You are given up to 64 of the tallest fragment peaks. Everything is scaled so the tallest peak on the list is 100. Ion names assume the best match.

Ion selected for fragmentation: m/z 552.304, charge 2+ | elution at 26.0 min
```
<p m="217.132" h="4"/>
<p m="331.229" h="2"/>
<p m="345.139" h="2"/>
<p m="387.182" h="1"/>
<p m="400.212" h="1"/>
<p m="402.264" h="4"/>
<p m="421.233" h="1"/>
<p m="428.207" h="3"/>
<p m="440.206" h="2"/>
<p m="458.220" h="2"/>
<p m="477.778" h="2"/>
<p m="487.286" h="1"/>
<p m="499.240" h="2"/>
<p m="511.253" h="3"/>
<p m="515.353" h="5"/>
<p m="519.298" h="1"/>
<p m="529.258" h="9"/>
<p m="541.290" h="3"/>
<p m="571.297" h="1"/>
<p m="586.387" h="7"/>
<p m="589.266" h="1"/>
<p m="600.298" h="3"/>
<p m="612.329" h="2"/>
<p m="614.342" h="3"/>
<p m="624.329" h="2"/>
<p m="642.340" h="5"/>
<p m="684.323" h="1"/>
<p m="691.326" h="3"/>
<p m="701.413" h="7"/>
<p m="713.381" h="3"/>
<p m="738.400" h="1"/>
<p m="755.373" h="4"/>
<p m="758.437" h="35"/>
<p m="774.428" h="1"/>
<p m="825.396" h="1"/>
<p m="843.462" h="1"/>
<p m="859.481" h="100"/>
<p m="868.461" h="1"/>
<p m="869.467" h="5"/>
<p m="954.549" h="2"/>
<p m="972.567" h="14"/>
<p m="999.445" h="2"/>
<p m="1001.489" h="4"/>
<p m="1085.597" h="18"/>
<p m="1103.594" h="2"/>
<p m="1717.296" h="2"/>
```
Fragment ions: 217.13 is a2+, 331.23 is y3+, 345.14 is int TGDA, 387.18 is int LTGD, 402.26 is y4+, 421.23 is y9-H2O++, 477.78 is y10-H2O++, 515.35 is y5+, 586.39 is y6+, 589.27 is b6+, 684.32 is b7-H2O+, 701.41 is y7+, 755.37 is b8-H2O+, 758.44 is y8+, 859.48 is y9+, 868.46 is b9-H2O+, 954.55 is y10-H2O+, 972.57 is y10+
Leading candidate: MLTGDAIAIAK
Confidence: near certain, 99%
Chemical formula: C48H86N12O15S
Bond coverage: 8 of 10
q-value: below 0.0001
Protein: Plasma membrane ATPase (PDIGIT_LOCUS4221, A0A9W4U9B9)
Protein positions: 611-621
Protein's organism: Periconia digitata
Measured neutral mass: 1102.593 Da
Residues the ladder does not order: I9-K11

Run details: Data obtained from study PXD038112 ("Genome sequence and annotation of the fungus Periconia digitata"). Source species: Periconia digitata. Recorded for this sample: strain: Y3 (CNCM I-4278); material: mycelium. Protease: trypsin. The measurements were made on timsTOF Pro.